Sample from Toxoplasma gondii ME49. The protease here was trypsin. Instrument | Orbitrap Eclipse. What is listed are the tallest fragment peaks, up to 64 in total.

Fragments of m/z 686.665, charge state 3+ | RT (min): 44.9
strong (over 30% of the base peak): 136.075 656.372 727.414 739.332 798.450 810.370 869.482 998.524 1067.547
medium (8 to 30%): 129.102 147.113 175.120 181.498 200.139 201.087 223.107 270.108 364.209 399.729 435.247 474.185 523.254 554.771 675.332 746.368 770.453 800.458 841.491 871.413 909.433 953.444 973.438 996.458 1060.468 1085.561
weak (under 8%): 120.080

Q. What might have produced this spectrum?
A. RVETLGAAAESYASEM(ox)QTK
How sure: very strong

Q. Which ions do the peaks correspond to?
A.
ion	m/z
b8	798.450
b7	727.414
y6	739.332
y7	810.370
b11-H2O	1067.547
b9	869.482
Imm-Y	136.075
b6	656.372
b10	998.524
y7-CH4SO	746.368
y9	1060.468
b11	1085.561
b7^2	364.209
b8^2	399.729
y8	973.438
a8	770.453
a9	841.491
y6-CH4SO	675.332
y1-H2O	129.102
y8-CH4SO	909.433
y4	523.254
b9^2	435.247
y1	147.113
int(AE)	201.087
b2-NH3^2	120.080

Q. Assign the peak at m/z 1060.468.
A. The ion at m/z 1060.468 is y9, corresponding to the last 9 residues (SYASEMQTK), charge 1+.